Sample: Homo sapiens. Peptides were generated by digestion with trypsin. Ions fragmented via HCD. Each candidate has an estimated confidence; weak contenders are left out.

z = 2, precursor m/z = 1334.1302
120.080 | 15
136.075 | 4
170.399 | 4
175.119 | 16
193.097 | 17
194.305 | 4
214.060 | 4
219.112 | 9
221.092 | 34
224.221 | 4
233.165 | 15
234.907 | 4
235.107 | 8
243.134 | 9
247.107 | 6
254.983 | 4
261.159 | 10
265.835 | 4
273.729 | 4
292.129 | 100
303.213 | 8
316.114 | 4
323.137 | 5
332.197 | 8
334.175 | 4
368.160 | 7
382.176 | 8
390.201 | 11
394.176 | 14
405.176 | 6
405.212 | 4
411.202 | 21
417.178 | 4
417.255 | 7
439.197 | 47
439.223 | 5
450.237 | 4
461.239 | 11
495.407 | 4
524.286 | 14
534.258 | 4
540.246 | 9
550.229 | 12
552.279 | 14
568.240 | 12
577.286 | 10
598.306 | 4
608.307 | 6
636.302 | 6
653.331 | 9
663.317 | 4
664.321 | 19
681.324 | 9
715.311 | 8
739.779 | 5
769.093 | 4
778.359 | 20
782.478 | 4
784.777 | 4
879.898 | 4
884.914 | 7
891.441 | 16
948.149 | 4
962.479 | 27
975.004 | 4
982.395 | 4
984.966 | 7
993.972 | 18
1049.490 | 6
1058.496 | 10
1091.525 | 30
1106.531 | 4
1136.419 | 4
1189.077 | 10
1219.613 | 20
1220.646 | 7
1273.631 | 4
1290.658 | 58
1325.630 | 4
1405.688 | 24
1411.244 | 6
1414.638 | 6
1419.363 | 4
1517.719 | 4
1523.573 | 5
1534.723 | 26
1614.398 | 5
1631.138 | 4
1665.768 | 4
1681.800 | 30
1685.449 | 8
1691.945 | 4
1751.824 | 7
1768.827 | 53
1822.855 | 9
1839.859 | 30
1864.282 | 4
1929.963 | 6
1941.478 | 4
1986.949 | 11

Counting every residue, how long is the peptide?
Its length is 23 residues.

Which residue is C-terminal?
Residue: arginine (R).

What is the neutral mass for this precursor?
Computed: 2666.246 Da. Method: (m/z − 1.00728) × 2.

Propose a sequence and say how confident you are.
GYAFIEFASFEDAKEALNSC[Carbamidomethyl]NKR - secure, 99%

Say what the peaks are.
120.080 -> F immonium; 136.075 -> Y immonium; 175.119 -> y1; 193.097 -> a2; 219.112 -> internal AF; 221.092 -> b2; 233.165 -> internal FI-CO; 235.107 -> internal YA; 243.134 -> internal IE; 261.159 -> internal FI; 292.129 -> b3; 303.213 -> y2; 316.114 -> internal EDA; 332.197 -> internal AFI; 382.176 -> internal YAF; 390.201 -> internal FIE; 411.202 -> a4; 417.255 -> y3; 439.197 -> b4; 461.239 -> internal AFIE; 524.286 -> a5; 552.279 -> b5; 577.286 -> y4; 653.331 -> a6; 663.317 -> b6-H2O; 664.321 -> y5; 681.324 -> b6; 778.359 -> y6; 879.898 -> b16-H2O^2; 884.914 -> y15^2; 891.441 -> y7; 962.479 -> y8; 984.966 -> y17-H2O^2; 993.972 -> y17^2; 1049.490 -> y18-H2O^2; 1058.496 -> y18^2; 1091.525 -> y9; 1106.531 -> y19-NH3^2; 1219.613 -> y10; 1273.631 -> y11-NH3; 1290.658 -> y11; 1325.630 -> prec-NH3^2; 1405.688 -> y12; 1517.719 -> y13-NH3; 1534.723 -> y13; 1681.800 -> y14; 1751.824 -> y15-NH3; 1768.827 -> y15; 1822.855 -> y16-NH3; 1839.859 -> y16; 1986.949 -> y17

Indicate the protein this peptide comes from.
Nucleolin (NCL, P19338), residues 524 to 546.

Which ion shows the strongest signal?
Assignment for m/z 292.129: b3, i.e. the first 3 residues (GYA), charge 1+.

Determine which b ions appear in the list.
b2, b3, b4, b5 and b6.

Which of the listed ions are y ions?
y1, y2, y3, y4, y5, y6, y7, y8, y9, y10, y11, y12, y13, y14, y15, y16, y17 and y18.